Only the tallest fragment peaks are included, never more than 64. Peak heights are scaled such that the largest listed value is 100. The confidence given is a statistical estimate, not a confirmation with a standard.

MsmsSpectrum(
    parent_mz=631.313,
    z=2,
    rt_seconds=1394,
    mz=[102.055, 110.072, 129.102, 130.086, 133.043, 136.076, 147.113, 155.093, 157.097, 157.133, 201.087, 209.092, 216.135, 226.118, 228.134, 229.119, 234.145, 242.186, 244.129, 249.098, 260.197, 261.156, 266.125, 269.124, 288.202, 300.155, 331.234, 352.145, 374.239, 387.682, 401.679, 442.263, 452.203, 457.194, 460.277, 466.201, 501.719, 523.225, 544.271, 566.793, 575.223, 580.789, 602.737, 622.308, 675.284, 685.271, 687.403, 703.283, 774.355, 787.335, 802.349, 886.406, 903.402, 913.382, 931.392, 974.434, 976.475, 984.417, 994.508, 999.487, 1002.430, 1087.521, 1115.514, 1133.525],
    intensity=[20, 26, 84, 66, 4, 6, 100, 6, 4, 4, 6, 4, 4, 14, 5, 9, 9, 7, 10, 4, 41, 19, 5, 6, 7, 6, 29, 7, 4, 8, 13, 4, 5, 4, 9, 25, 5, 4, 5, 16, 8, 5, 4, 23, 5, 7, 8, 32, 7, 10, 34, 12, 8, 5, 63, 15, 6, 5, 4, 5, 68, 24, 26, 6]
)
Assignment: ERC[Carbamidomethyl]EGAVEALK
Match confidence: 99%
Share of listed intensity explained: 81%; Bond coverage: 8 of 10; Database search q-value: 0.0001; Neutral mass: 1260.611 Da; Residues the ladder does not order: C3-E4, G5-A6
Peak labels:
- 147.113: y(1)
- 129.102: y(1)-H2O
- 1002.430: b(9)
- 130.086: y(1)-NH3
- 931.392: b(8)
- 260.197: y(2)
- 802.349: b(7)
- 703.283: b(6)
- 331.234: y(3)
- 1115.514: b(10)
- 466.201: b(8)^2+
- 1087.521: a(10)
- 622.308: p-H2O^2+
- 102.055: a(1)
- 566.793: y(10)^2+
- 974.434: a(9)
- 401.679: b(7)^2+
- 460.277: y(4)
- 229.119: int(VE)
- 687.403: y(7)
- 903.402: a(8)
- 575.223: b(4)
- 242.186: y(2)-H2O
- 352.145: b(6)^2+
- 685.271: b(6)-H2O
- 774.355: a(7)
- 269.124: b(2)-NH3
- 976.475: y(9)
- 300.155: int(AVE)
- 201.087: int(EA)
- 501.719: b(9)^2+
- 984.417: b(9)-H2O
- 228.134: int(GAV)
- 913.382: b(8)-H2O
- 675.284: a(6)
- 442.263: y(4)-H2O
- 457.194: b(8)-H2O^2+
- 133.043: Imm-C(cam)

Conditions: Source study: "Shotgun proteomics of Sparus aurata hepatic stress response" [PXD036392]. Species of origin: Sparus aurata. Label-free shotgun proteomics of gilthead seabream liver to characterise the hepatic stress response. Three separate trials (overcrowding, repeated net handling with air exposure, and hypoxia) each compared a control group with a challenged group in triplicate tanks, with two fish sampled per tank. The protease here was trypsin. Mass spectrometer used: Q Exactive.